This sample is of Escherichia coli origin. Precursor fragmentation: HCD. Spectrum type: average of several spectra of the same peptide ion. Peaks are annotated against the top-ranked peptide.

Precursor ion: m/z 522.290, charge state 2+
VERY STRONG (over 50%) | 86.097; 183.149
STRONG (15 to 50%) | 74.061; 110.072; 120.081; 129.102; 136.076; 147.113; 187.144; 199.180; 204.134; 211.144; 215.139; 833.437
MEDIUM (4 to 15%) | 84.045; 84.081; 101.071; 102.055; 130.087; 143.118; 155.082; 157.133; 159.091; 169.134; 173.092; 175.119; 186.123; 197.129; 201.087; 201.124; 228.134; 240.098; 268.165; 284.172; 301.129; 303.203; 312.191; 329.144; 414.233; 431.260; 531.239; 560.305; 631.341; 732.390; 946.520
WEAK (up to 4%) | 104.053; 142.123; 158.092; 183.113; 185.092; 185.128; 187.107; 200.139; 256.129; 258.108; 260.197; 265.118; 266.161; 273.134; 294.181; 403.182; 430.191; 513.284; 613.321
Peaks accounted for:
147.11 y1
204.13 y2
303.20 y3
431.26 y4
560.31 y5
631.34 y6
732.39 y7
833.44 y8
946.52 y9
211.14 b2
312.19 b3
613.32 b6
129.10 y1-H2O
130.09 y1-NH3
186.12 y2-H2O
187.11 y2-NH3
414.23 y4-NH3
294.18 b3-H2O
183.15 a2
513.28 parent-H2O++
155.08 internal TA-H2O
173.09 internal TA
187.14 internal LT-CO
197.13 internal LT-H2O
200.14 internal QV-CO
201.09 internal AE
215.14 internal LT
228.13 internal QV
240.10 internal EQ-H2O
258.11 internal EQ
329.14 internal AEQ
403.18 internal TTAE
430.19 internal TAEQ
74.06 imm T
84.05 imm E-H2O
84.08 imm K-NH3
86.10 imm L/I
101.07 imm Q
102.06 imm E
Rank 1: PLTTAEQVGK
Estimated confidence: 99%
Chemical formula: C45H78N12O16
Monoisotopic mass: 1042.5659 Da
Backbone bonds with an ion: 9 of 9
Protein match: Glucosamine-6-phosphate deaminase (nagB, P0A759)
Location: 5-14
Species: Escherichia coli